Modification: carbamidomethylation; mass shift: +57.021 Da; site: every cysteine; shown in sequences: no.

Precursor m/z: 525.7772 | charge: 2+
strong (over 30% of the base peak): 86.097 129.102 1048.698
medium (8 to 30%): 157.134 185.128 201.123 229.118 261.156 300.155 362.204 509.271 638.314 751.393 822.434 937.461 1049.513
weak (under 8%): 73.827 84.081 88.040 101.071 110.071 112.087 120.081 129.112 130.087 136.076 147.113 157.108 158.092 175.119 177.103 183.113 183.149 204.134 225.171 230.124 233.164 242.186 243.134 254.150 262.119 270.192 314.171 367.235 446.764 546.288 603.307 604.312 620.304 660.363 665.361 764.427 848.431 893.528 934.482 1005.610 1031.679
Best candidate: IDAIEFTGGK [confident, 99%]
PTMs: none | Elemental formula: C47H75N11O16 | Monoisotopic mass: 1049.5393 Da | Precursor error: +0.5 ppm | Cleavages seen: 9 of 9 | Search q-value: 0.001 | Protein's organism: Nematostella vectensis | Measured neutral mass: 1049.540 Da | Peptide ends: one end was not made by the enzyme
Annotated peaks: 86.097 -> imm L/I, 129.102 -> y1-H2O, 229.118 -> b2, 638.314 -> y6, 822.434 -> y8, 201.123 -> a2, 300.155 -> b3, 157.134 -> internal-AI-CO, 937.461 -> y9, 751.393 -> y7, 362.204 -> y4, 185.128 -> internal-AI, 509.271 -> y5, 261.156 -> y3, 84.081 -> imm K-NH3, 120.081 -> imm F, 620.304 -> y6-H2O, 147.113 -> y1, 130.087 -> y1-NH3, 204.134 -> y2, 243.134 -> internal-IE, 88.040 -> imm D, 314.171 -> internal-AIE

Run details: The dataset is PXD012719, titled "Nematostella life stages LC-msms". Sample from Nematostella vectensis. Digestion enzyme: trypsin. The instrument used was Q Exactive. The peak lists were processed by MaxQuant, which moves fragments of known charge to their 1+ m/z.